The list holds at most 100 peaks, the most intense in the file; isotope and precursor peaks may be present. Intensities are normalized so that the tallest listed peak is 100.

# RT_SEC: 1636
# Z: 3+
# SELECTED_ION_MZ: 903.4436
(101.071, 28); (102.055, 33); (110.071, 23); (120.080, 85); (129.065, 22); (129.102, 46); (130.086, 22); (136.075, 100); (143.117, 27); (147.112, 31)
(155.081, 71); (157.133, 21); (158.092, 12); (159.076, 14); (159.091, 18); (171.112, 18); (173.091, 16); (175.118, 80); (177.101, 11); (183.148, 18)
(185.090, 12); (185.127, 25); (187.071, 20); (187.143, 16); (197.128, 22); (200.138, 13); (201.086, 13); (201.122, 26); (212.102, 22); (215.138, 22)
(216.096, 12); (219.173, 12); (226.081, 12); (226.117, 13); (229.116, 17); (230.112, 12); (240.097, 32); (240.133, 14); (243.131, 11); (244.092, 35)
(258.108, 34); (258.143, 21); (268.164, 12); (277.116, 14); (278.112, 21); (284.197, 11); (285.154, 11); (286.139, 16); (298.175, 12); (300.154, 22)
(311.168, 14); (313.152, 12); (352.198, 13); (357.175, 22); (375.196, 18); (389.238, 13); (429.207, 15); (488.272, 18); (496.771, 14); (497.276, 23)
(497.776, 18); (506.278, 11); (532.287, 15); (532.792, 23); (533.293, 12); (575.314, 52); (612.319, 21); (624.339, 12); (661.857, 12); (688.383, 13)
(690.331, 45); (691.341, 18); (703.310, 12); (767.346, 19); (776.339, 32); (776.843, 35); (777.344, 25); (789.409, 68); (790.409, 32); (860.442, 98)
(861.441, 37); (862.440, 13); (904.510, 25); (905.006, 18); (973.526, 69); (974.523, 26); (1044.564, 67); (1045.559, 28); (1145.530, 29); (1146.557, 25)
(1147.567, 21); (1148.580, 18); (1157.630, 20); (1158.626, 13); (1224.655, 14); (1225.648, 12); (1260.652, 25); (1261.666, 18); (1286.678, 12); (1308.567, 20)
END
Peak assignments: 101.071 immonium Q; 102.055 immonium E; 110.071 immonium H; 120.080 immonium F; 136.075 immonium Y; 143.117 internal AV-CO; 157.133 internal LA-CO; 158.092 y1-NH3; 171.112 internal AV; 173.091 internal AE-CO; 175.118 y1; 185.127 internal LA; 187.143 a2; 197.128 b2-H2O; 201.086 internal AE; 201.122 internal SI; 215.138 b2; 216.096 internal NE-CO; 226.081 internal NE-H2O; 230.112 internal EQ-CO; 240.097 internal EQ-H2O; 243.131 internal EL; 244.092 internal NE; 258.108 internal EQ; 277.116 internal FE; 278.112 internal YN; 284.197 internal LAV; 286.139 internal AVD; 352.198 b3; 357.175 internal NEL; 375.196 y3; 488.272 y4; 575.314 y5; 612.319 b5; 690.331 y6; 691.341 y6 M+1; 703.310 b11-NH3^2; 767.346 b12-H2O^2; 776.339 b12^2; 776.843 b12^2 M+1; 777.344 b12^2 M+2; 789.409 y7; 790.409 y7 M+1; 860.442 y8; 861.441 y8 M+1; 862.440 y8 M+2; 973.526 y9; 974.523 y9 M+1; 1044.564 y10; 1045.559 y10 M+1; 1145.530 b9; 1157.630 y11; 1158.626 y11 M+1; 1286.678 y12; 1308.567 b10
Proposed sequence: TLHLM[+15.9949]FEEQYNELALAVDSIAER, 0.99
Modifications: oxidation on M5; Bonds covered: 16 of 22; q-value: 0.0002; Residues the ladder does not order: T1-L2, L4-M5, F6-Q9, A21-E22

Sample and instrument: Protease used: trypsin. Acquisition: HCD on Q Exactive HF.